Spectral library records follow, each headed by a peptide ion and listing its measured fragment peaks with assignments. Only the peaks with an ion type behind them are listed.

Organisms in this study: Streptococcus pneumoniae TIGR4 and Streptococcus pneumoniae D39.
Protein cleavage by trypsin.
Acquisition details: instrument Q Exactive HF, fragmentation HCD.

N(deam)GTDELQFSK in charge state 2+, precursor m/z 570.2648
84.081	20	imm K-NH3
86.097	25	imm L/I
129.103	31	y1-H2O
130.085	19	y1-NH3
145.061	41	a2
147.113	40	y1
173.056	40	b2
216.138	16	y2-H2O
217.082	21	TD internal
234.146	77	y2
242.151	26	LQ internal
245.079	19	DE internal
256.092	28	b3-H2O
274.104	26	b3
358.161	22	DEL internal
371.114	21	b4-H2O
381.212	100	y3
389.128	18	b4
491.268	18	y4-H2O
492.245	33	y4-NH3
503.747	20	y9-H2O^2
509.271	36	y4
622.352	63	y5
751.392	27	y6
866.430	20	y7
Posterior probability: 99%